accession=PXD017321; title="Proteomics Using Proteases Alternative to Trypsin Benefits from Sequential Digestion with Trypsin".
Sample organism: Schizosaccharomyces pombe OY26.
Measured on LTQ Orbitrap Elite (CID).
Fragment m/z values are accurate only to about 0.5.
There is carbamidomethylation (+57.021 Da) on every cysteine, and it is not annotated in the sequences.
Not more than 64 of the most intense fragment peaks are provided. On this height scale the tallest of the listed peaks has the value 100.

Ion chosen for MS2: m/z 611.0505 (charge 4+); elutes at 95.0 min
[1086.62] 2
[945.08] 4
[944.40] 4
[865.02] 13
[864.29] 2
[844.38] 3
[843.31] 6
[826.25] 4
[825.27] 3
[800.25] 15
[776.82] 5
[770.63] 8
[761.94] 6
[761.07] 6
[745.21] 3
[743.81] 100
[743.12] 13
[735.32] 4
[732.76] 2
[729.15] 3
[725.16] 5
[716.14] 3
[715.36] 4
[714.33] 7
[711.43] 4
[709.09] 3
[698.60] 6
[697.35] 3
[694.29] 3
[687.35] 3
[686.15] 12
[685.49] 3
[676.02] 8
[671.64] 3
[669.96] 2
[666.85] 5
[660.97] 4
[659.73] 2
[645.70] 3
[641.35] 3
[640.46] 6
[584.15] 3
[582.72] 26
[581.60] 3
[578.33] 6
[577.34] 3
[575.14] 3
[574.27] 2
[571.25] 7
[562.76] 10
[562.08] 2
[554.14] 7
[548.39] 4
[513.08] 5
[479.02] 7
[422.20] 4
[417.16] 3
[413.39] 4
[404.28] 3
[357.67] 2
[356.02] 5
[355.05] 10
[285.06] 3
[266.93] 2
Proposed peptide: DLIRTLRGVVSCDIECHFHN
Assignment confidence: 99%
Also possible: none in contention
Mods: only the fixed ones | Elemental formula: C103H165N33O32S2 | Precursor mass error: -0.4 ppm | Cleavages seen: 7 of 19 | Taxon: Schizosaccharomyces pombe
Fragment annotation: 417.16 (y3), 554.14 (y4), 562.76 (b10 2+), 659.73 (y10 2+), 686.15 (b12 2+), 714.33 (y5), 743.81 (b13 2+), 770.63 (b19 3+ or y19-NH3 3+), 800.25 (b14 2+), 825.27 (y6-H2O), 843.31 (y6), 844.38 (y6 M+1)